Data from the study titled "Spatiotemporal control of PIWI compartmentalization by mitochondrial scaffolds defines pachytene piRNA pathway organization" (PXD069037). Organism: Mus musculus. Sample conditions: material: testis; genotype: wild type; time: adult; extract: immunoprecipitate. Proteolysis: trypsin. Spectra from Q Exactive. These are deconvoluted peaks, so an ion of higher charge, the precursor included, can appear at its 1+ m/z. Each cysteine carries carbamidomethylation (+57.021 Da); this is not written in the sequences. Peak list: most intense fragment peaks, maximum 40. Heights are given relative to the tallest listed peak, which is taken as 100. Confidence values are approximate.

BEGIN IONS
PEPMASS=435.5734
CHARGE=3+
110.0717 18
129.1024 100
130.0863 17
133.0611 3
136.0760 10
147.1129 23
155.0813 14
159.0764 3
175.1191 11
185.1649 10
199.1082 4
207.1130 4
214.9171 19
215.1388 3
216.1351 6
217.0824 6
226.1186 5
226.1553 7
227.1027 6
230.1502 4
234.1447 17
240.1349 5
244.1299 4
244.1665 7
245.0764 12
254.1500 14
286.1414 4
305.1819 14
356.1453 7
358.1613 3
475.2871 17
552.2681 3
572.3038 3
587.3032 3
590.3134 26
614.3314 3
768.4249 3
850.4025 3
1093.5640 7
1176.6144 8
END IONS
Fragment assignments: 147.1129 -> y1 +K, 234.1447 -> y2 +S, 305.1819 -> y3 +A, 475.2871 -> y5 +GI, 590.3134 -> y6 +N(deam), 1176.6144 -> y11, 244.1299 -> b2 +KD, 587.3032 -> b5 +ELT, 129.1024 -> y1-H2O, 130.0863 -> y1-NH3, 572.3038 -> y6-H2O, 226.1186 -> b2-H2O, 227.1027 -> b2-NH3, 356.1453 -> b3-NH3, 216.1351 -> a2, 286.1414 -> int N(deam)GI, 358.1613 -> int DEL
Peptide call: KDELTKN(deam)GIASK - almost certain
Mods: deamidation on N7 | Mass error: +0.0 ppm | Share of listed intensity explained: 60% | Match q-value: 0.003 | Source protein: Ankyrin repeat, SAM and basic leucine zipper domain-containing protein 1 (Asz1, Q8VD46) | Residues: 310-321 | Protein's organism: Mus musculus | Neutral mass: 1303.698 Da | Stretches of unproven order: E3-T5, G8-I9